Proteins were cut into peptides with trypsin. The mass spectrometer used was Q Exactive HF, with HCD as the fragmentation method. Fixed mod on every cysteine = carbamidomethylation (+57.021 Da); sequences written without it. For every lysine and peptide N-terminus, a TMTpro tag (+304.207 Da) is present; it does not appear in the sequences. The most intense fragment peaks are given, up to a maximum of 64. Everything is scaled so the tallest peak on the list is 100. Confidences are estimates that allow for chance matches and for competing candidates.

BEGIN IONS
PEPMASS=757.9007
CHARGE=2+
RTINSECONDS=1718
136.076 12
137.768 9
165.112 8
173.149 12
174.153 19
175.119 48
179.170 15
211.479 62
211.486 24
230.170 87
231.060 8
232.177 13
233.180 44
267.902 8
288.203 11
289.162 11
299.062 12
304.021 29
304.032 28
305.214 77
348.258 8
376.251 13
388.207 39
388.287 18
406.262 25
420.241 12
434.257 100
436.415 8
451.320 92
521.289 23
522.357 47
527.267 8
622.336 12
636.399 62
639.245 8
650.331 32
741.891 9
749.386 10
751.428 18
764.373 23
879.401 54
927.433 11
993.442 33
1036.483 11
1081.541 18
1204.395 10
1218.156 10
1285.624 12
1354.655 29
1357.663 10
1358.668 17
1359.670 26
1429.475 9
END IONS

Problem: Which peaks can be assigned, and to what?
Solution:
y(1)	451.320
y(2)	522.357
y(3)	636.399
y(4)	751.428
y(7)	1081.541
b(1)	434.257
b(2)	521.289
b(3)	650.331
b(4)	764.373
b(5)	879.401
b(6)	993.442
a(1)	406.262
a(3)	622.336
precursor-NH3++	749.386
cleaved tag	305.214

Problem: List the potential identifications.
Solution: {"ESENDNAK": "99%"}

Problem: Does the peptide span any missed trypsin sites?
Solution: The peptide contains none.

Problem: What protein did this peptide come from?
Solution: PDZ and LIM domain protein 5 (Pdlim5, Q62920), residues 297 to 304.